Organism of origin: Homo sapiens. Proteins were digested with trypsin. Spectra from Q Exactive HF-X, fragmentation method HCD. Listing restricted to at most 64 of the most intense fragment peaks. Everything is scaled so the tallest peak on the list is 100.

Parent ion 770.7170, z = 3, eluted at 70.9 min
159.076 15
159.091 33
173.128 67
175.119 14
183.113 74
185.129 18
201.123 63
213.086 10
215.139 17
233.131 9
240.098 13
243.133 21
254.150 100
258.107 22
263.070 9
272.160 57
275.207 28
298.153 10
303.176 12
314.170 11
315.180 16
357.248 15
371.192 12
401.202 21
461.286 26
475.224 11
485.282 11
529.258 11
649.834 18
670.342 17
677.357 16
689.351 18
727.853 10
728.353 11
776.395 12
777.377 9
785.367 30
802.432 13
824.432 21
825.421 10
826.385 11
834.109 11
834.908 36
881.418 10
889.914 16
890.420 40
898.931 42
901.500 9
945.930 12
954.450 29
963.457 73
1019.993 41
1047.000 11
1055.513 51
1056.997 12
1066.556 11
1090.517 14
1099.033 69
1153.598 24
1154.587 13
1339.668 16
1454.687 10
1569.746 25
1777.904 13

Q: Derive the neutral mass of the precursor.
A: It is 2309.129 Da, since (m/z − 1.00728) × 3 gives that value.

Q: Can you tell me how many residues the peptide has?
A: It contains 19 residues.

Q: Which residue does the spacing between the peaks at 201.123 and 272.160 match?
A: A residue mass of 71.037, that of alanine (A), matches the observed gap of 71.037.

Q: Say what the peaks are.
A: 275.21 is y2 +KK, 461.29 is y3 +W, 677.36 is y5 +SE, 824.43 is y6 +F, 1066.56 is y8 +NK, 1153.60 is y9 +S, 1339.67 is y10 +W, 670.34 is y10²⁺, 1454.69 is y11 +D, 727.85 is y11²⁺, 1569.75 is y12 +D, 785.37 is y12²⁺, 834.91 is y13²⁺ +V, 898.93 is y14²⁺ +Q, 963.46 is y15²⁺ +E, 1019.99 is y16²⁺ +L, 1055.51 is y17²⁺ +A, 1099.03 is y18²⁺ +S, 201.12 is b2 +IS, 272.16 is b3 +A, 826.39 is y13-NH3²⁺, 889.91 is y14-H2O²⁺, 890.42 is y14-NH3²⁺, 1047.00 is y17-NH3²⁺, 1090.52 is y18-NH3²⁺, 183.11 is b2-H2O, 254.15 is b3-H2O, 954.45 is b9-NH3, 173.13 is a2, 159.08 is internal SA, 185.13 is internal AL, 215.14 is internal LE-CO, 240.10 is internal EQ-H2O, 243.13 is internal LE, 258.11 is internal EQ, 314.17 is internal ALE, 315.18 is internal WK, 371.19 is internal LEQ, 401.20 is internal SALE, 159.09 is imm(W), 728.35 is y11²⁺+i

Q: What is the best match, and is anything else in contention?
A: ISALEQVDDWSNKFSEWKK [near certain, 99%]